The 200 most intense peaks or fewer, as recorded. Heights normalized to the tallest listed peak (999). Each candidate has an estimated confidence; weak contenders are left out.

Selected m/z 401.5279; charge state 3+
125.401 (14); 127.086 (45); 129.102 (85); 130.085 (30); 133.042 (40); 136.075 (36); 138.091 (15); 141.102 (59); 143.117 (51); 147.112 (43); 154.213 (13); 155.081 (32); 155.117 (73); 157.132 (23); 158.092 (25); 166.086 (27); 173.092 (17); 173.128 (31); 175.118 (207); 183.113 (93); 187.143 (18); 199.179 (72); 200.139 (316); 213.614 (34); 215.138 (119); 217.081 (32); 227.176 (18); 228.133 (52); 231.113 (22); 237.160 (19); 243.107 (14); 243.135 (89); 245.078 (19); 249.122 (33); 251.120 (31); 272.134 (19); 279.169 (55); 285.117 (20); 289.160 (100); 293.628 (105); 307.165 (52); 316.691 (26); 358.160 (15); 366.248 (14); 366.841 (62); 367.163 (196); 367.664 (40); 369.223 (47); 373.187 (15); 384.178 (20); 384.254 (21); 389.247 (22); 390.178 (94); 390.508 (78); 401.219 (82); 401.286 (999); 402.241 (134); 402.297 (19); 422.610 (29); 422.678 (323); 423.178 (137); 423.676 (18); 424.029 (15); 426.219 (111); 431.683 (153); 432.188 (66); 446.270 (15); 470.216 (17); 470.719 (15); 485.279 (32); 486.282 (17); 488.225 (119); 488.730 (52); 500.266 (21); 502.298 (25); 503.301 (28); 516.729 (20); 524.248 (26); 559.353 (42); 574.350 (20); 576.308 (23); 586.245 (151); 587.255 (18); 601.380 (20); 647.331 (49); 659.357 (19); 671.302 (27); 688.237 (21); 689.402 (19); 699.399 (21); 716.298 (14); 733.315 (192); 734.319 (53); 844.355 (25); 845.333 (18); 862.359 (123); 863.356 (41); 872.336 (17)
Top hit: NLIEFC[Carbamidomethyl]HNR
Estimated confidence: 99%
Modifications: carbamidomethylation on C6 | Calculated mass: 1201.5662 Da | Bond coverage: 7 of 8
Fragment assignments: 175.118 [y1 +R], 289.160 [y2 +N], 426.219 [y3 +H], 213.614 [y3++], 586.245 [y4 +C[Carbamidomethyl]], 293.628 [y4++], 733.315 [y5 +F], 367.163 [y5++], 862.359 [y6 +E], 431.683 [y6++], 488.225 [y7++ +I], 228.133 [b2 +NL], 158.092 [y1-NH3], 272.134 [y2-NH3], 285.117 [y4-NH3++], 844.355 [y6-H2O], 845.333 [y6-NH3], 422.678 [y6-H2O++], 200.139 [a2], 199.179 [int. LI-CO], 215.138 [int. IE-CO], 227.176 [int. LI], 243.135 [int. IE], 133.042 [imm. C(cam)], 367.664 [y5++ isotope], 423.178 [y6-H2O++ isotope], 423.676 [y6-H2O++ 2nd isotope], 432.188 [y6++ isotope], 488.730 [y7++ isotope], 734.319 [y5 isotope], 863.356 [y6 isotope]

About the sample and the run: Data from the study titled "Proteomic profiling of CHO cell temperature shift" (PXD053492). Derived from Cricetulus griseus. Sample details: strain: CHO-K1 (monoclonal antibody producing); material: cells; medium: SFM-II; treatment: temperature shift to 31 °C. Peptides were generated by digestion with trypsin. Instrument: Orbitrap Eclipse, HCD.